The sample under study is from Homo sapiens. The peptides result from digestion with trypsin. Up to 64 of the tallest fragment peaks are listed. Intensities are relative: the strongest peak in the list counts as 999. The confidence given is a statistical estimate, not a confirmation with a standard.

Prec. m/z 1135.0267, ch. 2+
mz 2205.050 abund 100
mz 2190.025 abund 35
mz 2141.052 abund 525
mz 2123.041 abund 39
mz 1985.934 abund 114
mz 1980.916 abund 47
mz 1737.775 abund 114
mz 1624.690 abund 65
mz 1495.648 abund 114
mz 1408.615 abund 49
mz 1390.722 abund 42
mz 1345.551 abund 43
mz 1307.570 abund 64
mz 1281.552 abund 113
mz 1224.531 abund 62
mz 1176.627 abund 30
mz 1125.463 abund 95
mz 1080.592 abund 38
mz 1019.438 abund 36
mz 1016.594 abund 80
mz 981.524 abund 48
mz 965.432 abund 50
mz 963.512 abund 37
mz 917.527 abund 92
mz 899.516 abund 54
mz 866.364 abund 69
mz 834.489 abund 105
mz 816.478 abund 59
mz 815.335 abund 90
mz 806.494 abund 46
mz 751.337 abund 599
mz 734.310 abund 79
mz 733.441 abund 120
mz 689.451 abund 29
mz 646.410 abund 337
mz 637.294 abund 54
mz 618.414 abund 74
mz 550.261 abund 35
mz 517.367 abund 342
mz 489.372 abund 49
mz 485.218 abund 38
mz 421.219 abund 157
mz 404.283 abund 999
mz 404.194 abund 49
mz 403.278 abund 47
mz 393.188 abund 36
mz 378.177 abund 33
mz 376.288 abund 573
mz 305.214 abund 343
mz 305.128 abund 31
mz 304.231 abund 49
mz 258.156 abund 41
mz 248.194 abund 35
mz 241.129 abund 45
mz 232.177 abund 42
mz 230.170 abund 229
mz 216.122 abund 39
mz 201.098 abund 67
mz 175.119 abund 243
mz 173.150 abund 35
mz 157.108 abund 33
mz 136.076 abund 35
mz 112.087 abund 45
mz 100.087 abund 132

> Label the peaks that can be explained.
R-NH3 immonium 112.09, Y immonium 136.08, y1-H2O 157.11, y1 175.12, y2-CH4SO 258.16, y2-NH3 305.13, intact tag 305.21, a1 376.29, b1 404.28, y3-CH4SO 421.22, y3 485.22, a2 489.37, b2 517.37, y4-CH4SO 550.26, a3 618.41, y5-CH4SO 637.29, b3 646.41, b4 733.44, y6-CH4SO 751.34, a5 806.49, y6 815.34, b5-H2O 816.48, b5 834.49, y7-CH4SO 866.36, b6-CH4SO 917.53, b6-H2O 963.51, y8-CH4SO 965.43, b6 981.52, b7-CH4SO 1016.59, b7 1080.59, y9-CH4SO 1125.46, b8-CH4SO 1176.63, y10-CH4SO 1224.53, b10-CH4SO 1390.72

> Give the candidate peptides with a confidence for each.
(+304.21)-VLESTM(+15.99)VC(+57.02)VDNSEYM(+15.99)R (confidence 99%)

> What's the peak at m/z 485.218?
The ion at m/z 485.218 is y3, corresponding to the last 3 residues (YMR), charge 1+.

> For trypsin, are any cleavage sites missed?
No.

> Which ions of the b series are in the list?
b1, b2, b3, b4, b5, b6 and b7.

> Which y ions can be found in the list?
y1, y3 and y6.